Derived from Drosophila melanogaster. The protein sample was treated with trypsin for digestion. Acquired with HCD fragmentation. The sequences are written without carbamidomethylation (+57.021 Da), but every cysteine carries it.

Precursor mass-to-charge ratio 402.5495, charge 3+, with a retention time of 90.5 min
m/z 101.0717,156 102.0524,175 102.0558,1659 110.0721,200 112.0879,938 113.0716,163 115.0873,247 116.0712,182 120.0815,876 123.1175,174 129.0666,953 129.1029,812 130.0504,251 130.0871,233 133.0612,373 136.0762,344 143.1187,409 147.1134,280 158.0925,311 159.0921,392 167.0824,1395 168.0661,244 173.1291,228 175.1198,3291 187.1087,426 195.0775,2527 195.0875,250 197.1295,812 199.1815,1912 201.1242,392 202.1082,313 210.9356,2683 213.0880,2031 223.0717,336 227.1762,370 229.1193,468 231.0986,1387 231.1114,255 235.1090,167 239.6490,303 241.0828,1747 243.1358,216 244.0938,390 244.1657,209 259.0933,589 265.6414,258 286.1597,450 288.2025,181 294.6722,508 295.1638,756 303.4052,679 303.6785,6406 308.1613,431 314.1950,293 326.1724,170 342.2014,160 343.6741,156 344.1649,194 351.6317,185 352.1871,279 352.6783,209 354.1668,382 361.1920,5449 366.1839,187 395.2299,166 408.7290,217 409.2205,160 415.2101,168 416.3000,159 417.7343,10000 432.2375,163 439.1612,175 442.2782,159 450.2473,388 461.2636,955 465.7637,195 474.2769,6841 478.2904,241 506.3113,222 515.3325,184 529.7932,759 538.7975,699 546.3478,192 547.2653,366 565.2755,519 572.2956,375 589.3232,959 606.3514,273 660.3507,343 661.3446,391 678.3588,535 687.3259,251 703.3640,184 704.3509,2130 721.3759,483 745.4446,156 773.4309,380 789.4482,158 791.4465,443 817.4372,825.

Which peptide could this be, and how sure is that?
EELLDQFRR, probability 99%

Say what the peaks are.
101.0717 immonium Q
102.0558 a1
112.0879 immonium R-NH3
120.0815 immonium F
158.0925 y1-NH3
175.1198 y1
199.1815 internal-LL-CO
201.1242 internal-LD-CO
227.1762 internal-LL
229.1193 internal-LD
231.0986 a2
239.6490 y3²⁺
241.0828 b2-H2O
243.1358 internal-EL
244.0938 internal-DQ
259.0933 b2
295.1638 y4-NH3²⁺
303.6785 y4²⁺
314.1950 y2-NH3
342.2014 internal-LLD
352.1871 y5-H2O²⁺
352.6783 y5-NH3²⁺
354.1668 b3-H2O
361.1920 y5²⁺
408.7290 y6-H2O²⁺
409.2205 y6-NH3²⁺
417.7343 y6²⁺
432.2375 internal-QFR
461.2636 y3-NH3
465.7637 y7-NH3²⁺
474.2769 y7²⁺
478.2904 y3
529.7932 y8-H2O²⁺
538.7975 y8²⁺
547.2653 internal-DQFR
589.3232 y4-NH3
606.3514 y4
703.3640 y5-H2O
704.3509 y5-NH3
721.3759 y5
817.4372 y6-NH3

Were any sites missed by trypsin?
Missed cleavages: 1; C-terminal to R8.